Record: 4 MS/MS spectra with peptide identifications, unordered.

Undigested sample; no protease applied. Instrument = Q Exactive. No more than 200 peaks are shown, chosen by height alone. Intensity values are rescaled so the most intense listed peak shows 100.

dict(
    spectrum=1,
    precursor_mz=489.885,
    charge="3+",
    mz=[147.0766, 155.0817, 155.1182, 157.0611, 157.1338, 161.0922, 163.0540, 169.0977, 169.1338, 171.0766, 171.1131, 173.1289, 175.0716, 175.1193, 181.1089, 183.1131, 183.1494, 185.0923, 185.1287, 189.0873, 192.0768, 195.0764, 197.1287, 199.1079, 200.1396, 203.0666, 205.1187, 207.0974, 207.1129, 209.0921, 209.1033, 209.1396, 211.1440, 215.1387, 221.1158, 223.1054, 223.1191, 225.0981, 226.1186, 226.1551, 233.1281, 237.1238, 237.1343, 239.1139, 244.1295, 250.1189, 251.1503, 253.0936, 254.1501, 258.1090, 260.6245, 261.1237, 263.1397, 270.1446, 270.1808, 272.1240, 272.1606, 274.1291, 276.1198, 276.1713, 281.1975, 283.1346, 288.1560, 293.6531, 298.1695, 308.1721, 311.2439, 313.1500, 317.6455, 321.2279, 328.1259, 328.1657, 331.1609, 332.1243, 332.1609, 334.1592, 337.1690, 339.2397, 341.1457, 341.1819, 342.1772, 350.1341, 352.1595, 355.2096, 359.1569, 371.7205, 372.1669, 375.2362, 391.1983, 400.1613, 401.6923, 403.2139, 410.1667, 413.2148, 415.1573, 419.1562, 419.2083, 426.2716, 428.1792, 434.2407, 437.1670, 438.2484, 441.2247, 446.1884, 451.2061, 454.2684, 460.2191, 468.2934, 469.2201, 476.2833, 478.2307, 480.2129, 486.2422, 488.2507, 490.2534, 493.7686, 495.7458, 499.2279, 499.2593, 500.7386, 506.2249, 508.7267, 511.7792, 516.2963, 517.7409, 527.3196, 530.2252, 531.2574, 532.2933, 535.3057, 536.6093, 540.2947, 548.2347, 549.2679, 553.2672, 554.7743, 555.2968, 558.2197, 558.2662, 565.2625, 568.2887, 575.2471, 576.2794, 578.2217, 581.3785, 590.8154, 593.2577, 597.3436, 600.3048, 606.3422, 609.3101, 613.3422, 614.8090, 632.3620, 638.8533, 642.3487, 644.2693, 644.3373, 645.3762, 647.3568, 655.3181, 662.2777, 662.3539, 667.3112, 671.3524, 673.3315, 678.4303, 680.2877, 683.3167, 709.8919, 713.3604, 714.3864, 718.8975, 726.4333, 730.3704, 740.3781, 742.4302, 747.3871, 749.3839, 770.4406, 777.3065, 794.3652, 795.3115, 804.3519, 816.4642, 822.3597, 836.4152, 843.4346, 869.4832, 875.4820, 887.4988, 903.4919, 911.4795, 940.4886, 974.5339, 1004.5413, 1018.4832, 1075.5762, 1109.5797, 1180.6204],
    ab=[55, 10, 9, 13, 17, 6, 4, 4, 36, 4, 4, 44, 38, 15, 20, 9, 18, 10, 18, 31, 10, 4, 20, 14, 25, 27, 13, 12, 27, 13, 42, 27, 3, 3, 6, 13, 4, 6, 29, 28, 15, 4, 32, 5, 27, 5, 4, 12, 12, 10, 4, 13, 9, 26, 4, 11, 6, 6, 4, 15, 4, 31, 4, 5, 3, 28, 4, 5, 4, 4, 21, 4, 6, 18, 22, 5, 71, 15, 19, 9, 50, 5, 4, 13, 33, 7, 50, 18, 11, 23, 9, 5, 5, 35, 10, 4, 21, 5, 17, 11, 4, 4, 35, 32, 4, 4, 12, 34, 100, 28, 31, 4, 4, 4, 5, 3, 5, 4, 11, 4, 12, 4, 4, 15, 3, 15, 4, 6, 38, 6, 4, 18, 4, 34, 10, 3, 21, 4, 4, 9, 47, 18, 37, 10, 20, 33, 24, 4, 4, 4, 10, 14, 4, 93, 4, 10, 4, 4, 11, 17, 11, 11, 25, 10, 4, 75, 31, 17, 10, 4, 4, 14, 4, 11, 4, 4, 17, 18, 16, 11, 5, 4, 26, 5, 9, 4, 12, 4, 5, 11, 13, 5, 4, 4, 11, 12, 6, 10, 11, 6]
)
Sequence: DKDSFSDPYAHVS
Confidence in the match: 99%
Modified residues: none
Neutral mass: 1466.633 Da
Peak annotations: 205.12 is y2+; 342.18 is y3+; 413.21 is y4+; 207.11 is y4++; 576.28 is y5+; 673.33 is y6+; 337.17 is y6++; 244.13 is b2+; 359.16 is b3+; 446.19 is b4+; 593.26 is b5+; 680.29 is b6+; 795.31 is b7+; 558.27 is y5-H2O+; 655.32 is y6-H2O+; 328.17 is y6-H2O++; 226.12 is b2-H2O+; 341.15 is b3-H2O+; 171.08 is b3-H2O++; 428.18 is b4-H2O+; 575.25 is b5-H2O+; 662.28 is b6-H2O+; 777.31 is b7-H2O+; 331.16 is a3+; 565.26 is a5+; 308.17 is internal AHV; 332.12 is internal DSF-H2O; 332.16 is internal PYA; 350.13 is internal DSF; 372.17 is internal YAH; 437.17 is internal DSFS; 469.22 is internal PYAH; 478.23 is internal KDSF; 568.29 is internal PYAHV

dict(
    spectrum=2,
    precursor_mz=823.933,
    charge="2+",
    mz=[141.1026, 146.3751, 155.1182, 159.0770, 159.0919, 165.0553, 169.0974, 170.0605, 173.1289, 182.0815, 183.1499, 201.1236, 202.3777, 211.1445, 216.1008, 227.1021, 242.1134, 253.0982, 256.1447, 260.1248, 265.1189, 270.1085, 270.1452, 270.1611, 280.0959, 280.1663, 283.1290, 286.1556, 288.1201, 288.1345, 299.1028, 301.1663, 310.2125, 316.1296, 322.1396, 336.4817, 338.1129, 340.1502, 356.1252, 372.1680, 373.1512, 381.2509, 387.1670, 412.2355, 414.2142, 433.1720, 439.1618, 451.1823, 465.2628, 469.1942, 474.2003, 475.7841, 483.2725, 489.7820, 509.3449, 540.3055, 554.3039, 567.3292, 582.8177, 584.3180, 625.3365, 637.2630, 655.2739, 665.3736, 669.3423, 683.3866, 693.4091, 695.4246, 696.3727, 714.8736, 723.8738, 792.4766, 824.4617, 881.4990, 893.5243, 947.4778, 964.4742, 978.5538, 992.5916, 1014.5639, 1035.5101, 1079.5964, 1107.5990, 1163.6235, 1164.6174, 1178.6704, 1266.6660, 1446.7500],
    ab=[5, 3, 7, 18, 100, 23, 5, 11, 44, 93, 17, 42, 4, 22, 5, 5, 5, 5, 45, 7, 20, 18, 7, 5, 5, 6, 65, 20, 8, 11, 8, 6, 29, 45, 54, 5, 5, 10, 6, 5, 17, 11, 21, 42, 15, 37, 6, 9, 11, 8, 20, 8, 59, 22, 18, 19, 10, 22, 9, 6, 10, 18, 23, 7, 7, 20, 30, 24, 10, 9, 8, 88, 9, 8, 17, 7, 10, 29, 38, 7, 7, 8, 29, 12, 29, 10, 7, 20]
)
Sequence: VTPWKAPIVWEGTY
Confidence in the match: 99%
Modified residues: none
Neutral mass: 1645.851 Da
Peak annotations: 182.08 is y1+; 283.13 is y2+; 340.15 is y3+; 469.19 is y4+; 655.27 is y5+; 964.47 is y8+; 1035.51 is y9+; 1446.75 is y12+; 723.87 is y12++; 201.12 is b2+; 683.39 is b6+; 893.52 is b8+; 992.59 is b9+; 1178.67 is b10+; 265.12 is y2-H2O+; 322.14 is y3-H2O+; 451.18 is y4-H2O+; 637.26 is y5-H2O+; 714.87 is y12-H2O++; 280.17 is b3-H2O+; 665.37 is b6-H2O+; 173.13 is a2+; 270.11 is internal EGT-H2O; 288.12 is internal EGT; 310.21 is internal PIV; 373.15 is internal WEG; 381.25 is internal APIV; 412.24 is internal PWK; 474.20 is internal WEGT; 483.27 is internal PWKA; 625.34 is internal PIVWE; 693.41 is internal PWKAPI; 159.09 is immonium W

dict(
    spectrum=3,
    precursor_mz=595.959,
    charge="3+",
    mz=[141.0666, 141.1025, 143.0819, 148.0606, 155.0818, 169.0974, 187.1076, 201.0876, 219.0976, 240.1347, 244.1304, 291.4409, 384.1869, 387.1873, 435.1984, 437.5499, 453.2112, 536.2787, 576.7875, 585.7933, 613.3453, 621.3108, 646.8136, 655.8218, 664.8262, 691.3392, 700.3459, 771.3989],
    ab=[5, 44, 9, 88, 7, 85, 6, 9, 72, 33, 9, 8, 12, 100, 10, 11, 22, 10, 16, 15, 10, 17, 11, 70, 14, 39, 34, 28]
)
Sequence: DKADKAAASGPASASAPAAE
Confidence in the match: 90%
Modified residues: none
Neutral mass: 1784.855 Da
Peak annotations: 148.06 is y1+; 219.10 is y2+; 387.19 is y4+; 244.13 is b2+; 771.40 is b8+; 585.79 is b13++; 621.31 is b14++; 664.83 is b15++; 700.35 is b16++; 201.09 is y2-H2O+; 576.79 is b13-H2O++; 655.82 is b15-H2O++; 691.34 is b16-H2O++; 141.10 is internal PA-CO; 143.08 is internal AA; 155.08 is internal GP; 169.10 is internal PA; 240.13 is internal APA

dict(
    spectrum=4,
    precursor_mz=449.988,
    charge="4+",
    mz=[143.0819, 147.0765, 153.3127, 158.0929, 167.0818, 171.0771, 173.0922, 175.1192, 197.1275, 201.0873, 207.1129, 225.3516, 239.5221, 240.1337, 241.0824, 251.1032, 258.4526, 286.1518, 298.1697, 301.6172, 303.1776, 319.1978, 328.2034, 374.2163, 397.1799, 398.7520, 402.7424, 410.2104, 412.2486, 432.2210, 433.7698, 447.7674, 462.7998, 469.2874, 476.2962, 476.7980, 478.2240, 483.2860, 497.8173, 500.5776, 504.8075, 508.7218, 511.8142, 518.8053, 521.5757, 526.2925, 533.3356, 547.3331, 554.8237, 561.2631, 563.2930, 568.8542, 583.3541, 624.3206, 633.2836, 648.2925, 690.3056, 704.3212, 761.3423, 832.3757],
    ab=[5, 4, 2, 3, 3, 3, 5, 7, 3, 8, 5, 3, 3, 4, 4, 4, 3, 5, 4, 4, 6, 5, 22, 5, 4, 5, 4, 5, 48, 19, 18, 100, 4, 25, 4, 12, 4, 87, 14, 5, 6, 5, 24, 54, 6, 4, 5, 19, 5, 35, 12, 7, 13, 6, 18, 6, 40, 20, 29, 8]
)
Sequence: RRAVATPAAAAAEEERQ
Confidence in the match: 99%
Modified residues: none
Neutral mass: 1795.923 Da
Peak annotations: 147.08 is y1+; 303.18 is y2+; 432.22 is y3+; 561.26 is y4+; 690.31 is y5+; 761.34 is y6+; 832.38 is y7+; 328.20 is b6++; 412.25 is b8++; 447.77 is b9++; 483.29 is b10++; 518.81 is b11++; 286.15 is y2-NH3+; 319.20 is b6-H2O++; 143.08 is internal AA; 173.09 is internal AT; 201.09 is internal AE; 240.13 is internal PAA